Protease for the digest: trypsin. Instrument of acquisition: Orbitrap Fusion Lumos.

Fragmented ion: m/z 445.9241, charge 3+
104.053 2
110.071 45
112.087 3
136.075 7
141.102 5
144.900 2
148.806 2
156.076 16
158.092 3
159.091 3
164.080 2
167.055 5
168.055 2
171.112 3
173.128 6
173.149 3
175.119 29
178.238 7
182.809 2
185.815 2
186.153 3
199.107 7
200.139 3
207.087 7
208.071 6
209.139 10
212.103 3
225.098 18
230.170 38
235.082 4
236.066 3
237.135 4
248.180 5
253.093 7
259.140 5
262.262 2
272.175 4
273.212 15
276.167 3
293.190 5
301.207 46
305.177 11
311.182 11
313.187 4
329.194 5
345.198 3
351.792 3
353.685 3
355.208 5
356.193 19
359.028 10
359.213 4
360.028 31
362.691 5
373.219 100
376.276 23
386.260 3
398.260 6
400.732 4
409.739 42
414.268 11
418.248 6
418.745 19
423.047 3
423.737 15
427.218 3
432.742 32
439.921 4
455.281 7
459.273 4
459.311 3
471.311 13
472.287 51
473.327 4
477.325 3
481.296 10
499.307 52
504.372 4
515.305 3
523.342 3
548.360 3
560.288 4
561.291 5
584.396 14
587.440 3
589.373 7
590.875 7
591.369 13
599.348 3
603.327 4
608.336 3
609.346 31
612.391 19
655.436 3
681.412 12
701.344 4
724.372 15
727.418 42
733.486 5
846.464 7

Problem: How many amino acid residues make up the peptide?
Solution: 10 amino acid residues.

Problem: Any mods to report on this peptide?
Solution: Yes, namely a TMT 6/10/11-plex tag on the N-terminus and deamidation on N5.

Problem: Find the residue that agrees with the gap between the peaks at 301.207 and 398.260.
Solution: The distance between the peaks is 97.053, which fits the residue mass of proline (P), 97.053.

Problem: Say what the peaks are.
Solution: y1 (175.119); y2 (276.167); y3 (373.219); y4 (472.287); y5 (609.346); y5(2+) (305.177); y6 (724.372); y6(2+) (362.691); b1 (301.207); b2 (398.260); b3 (499.307); b4 (612.391); b5 (727.418); b6(2+) (432.742); y1-NH3 (158.092); y2-NH3 (259.140); y3-H2O (355.208); y3-NH3 (356.193); y6-H2O(2+) (353.685); b3-H2O (481.296); b6-H2O (846.464); b6-H2O(2+) (423.737); a1 (273.212); a3 (471.311); a4 (584.396); precursor-H2O(3+) (439.921); PT-CO internal (171.112); PT internal (199.107); HV-CO internal (209.139); N(deam)H-CO internal (225.098); HV internal (237.135); N(deam)H internal (253.093); PTLN(deam) internal (427.218); imm H (110.071); imm R-NH3 (112.087); cleaved tag (230.170)

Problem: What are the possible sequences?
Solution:
1. (tmt)-APTLN(deam)HVPTR, 0.99